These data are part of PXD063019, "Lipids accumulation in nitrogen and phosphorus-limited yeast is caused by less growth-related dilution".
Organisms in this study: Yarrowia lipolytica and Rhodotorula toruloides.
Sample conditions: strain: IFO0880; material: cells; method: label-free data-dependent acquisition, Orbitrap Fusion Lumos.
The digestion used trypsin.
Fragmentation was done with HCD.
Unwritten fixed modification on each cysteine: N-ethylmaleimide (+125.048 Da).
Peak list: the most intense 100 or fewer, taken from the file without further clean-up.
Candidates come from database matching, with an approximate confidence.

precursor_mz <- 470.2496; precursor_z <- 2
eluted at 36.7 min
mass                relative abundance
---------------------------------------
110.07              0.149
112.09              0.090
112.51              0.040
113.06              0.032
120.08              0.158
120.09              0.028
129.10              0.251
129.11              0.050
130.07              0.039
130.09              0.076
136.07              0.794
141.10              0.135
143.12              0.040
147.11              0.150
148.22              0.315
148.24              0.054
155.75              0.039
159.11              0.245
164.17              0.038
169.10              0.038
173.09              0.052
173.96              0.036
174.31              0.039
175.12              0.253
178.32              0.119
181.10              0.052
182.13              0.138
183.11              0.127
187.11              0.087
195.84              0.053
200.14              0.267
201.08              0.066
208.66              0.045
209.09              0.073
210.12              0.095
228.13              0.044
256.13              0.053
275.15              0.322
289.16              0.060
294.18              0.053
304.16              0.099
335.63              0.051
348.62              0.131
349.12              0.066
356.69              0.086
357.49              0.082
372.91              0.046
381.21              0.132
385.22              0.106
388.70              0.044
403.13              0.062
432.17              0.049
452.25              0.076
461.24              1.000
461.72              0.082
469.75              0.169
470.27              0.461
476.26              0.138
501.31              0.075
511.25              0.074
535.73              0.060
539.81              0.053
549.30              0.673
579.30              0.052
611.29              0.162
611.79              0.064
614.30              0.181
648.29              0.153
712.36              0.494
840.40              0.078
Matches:
1) QVYPASFK: 99%
Molecular formula: C45H66N10O12
Matched intensity: 50%
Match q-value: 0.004
Cleavage: one end was not made by the enzyme
Marked peaks: 147.11 = y1; 294.18 = y2; 381.21 = y3; 452.25 = y4; 549.30 = y5; 275.15 = y5(2+); 712.36 = y6; 356.69 = y6(2+); 228.13 = b2; 129.10 = y1-H2O; 130.09 = y1-NH3; 210.12 = b2-H2O; 200.14 = a2; 461.24 = parent-H2O(2+); 141.10 = internal PA-CO; 169.10 = internal PA; 256.13 = internal PAS; 120.08 = imm(F); 136.07 = imm(Y)